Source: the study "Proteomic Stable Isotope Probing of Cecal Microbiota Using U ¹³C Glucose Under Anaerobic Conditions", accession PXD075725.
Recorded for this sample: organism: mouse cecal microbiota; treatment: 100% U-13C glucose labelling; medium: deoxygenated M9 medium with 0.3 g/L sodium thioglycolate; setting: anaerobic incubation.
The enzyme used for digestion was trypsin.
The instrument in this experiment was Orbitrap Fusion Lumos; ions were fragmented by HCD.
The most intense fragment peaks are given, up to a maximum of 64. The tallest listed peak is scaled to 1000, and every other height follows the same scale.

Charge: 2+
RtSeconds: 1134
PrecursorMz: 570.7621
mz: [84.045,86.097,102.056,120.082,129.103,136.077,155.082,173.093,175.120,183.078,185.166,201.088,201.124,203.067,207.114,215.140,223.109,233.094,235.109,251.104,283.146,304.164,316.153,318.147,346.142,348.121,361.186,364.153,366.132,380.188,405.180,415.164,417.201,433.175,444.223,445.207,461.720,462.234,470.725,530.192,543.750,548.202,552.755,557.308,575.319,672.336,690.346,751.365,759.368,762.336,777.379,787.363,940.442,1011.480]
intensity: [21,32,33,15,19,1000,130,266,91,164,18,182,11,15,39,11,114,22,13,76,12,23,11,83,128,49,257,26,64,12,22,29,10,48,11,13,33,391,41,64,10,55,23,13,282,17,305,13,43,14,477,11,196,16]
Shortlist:
1. EAYSDLTGER, probability 0.99
Chemical formula: C47H73N13O20; Cleavages seen: 9 of 9; Neutral mass: 1139.510 Da; Residues the ladder does not order: none
Peak assignments: imm Y = 136.077, y7 = 777.379, y4 = 462.234, y6 = 690.346, y5 = 575.319, a2 = 173.093, y3 = 361.186, y8 = 940.442, b2 = 201.088, b2-H2O = 183.078, b3-H2O = 346.142, YS-CO internal = 223.109, y1 = 175.120, YS internal = 251.104, YSD internal = 366.132, b5-H2O = 548.202, YSD-H2O internal = 348.121, b4-H2O = 433.175, y7-H2O = 759.368, y8²⁺ = 470.725, AY-CO internal = 207.114, y8-H2O²⁺ = 461.720, a1 = 102.056, imm L/I = 86.097, b3 = 364.153, y2 = 304.164, YS-H2O internal = 233.094, imm E-H2O = 84.045, y6-H2O = 672.336, y9 = 1011.480, SD internal = 203.067, b7-H2O = 762.336, AY internal = 235.109, y4-NH3 = 445.207, y5-H2O = 557.308, y7-H2O²⁺ = 380.188, SDL internal = 316.153, LT internal = 215.140, y4-H2O = 444.223, SDLT internal = 417.201